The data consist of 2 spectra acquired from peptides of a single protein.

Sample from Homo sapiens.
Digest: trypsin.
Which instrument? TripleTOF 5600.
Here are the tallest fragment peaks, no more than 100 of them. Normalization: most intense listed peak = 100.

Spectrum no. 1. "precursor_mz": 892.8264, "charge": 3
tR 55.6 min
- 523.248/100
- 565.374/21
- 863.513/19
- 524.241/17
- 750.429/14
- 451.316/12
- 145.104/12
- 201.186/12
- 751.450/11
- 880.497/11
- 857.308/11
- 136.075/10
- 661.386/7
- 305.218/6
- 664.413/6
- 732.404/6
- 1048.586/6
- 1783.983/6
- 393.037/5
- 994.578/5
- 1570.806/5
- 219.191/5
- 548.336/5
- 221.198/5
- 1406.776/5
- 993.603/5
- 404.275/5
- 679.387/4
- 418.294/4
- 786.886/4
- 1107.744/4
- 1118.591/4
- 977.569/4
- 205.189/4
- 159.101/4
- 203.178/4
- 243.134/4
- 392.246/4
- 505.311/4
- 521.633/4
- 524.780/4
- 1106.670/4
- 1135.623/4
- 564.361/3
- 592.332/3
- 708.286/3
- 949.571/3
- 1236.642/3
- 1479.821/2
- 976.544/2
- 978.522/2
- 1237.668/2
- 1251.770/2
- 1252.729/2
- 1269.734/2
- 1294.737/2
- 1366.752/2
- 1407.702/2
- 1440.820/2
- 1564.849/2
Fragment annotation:
ion	m/z
b6	863.513
b5	750.429
y1	451.316
y4	751.450
y5	880.497
imm(Y)	136.075
b4-H2O	661.386
b8	1048.586
b13	1570.806
y2-NH3	548.336
y6	993.603
b4	679.387
b9-NH3	1118.591
b7	977.569
b1	392.246
y7	1106.670
b9	1135.623
a3	564.361
y6-NH3	976.544
y8-NH3	1252.729
y8	1269.734
y9-NH3	1366.752
y10	1440.820
Best hit: (itraq8)-SLSSAINASTGNYLLESVNK(itraq8) (almost certain)

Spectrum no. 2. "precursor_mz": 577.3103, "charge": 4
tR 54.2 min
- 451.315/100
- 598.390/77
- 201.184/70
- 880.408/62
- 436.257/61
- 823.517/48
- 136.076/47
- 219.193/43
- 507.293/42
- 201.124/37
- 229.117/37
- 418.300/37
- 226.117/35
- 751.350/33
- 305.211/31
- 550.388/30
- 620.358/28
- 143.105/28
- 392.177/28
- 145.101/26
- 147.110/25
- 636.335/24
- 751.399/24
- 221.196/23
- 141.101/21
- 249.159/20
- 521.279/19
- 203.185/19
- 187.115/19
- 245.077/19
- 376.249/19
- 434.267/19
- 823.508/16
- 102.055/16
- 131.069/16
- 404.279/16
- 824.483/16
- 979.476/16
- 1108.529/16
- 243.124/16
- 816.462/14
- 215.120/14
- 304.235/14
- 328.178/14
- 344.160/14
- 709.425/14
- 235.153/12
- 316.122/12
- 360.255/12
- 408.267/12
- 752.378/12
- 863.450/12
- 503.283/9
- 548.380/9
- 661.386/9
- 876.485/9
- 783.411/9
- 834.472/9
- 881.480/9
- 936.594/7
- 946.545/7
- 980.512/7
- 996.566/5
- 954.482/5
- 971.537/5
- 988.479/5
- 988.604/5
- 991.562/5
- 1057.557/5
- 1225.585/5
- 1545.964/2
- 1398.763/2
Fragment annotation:
ion	m/z
y1	451.315
y2	598.390
b5	880.408
b1	436.257
imm(Y)	136.076
b2	507.293
b4	751.350
b3	636.335
y4	823.508
imm(E)	102.055
b6	979.476
b7	1108.529
y3-NH3	709.425
a1	408.267
y5	936.594
Best hit: (itraq8)-MAEDEVEVYIPQFK(itraq8) (almost certain)

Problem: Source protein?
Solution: Plasminogen activator inhibitor 2 (SERPINB2, P05120).

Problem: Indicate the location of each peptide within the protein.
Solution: SLSSAINASTGNYLLESVNK (109-128), MAEDEVEVYIPQFK (300-313).

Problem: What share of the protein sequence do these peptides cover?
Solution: In residues: 34 of 415, or 8%.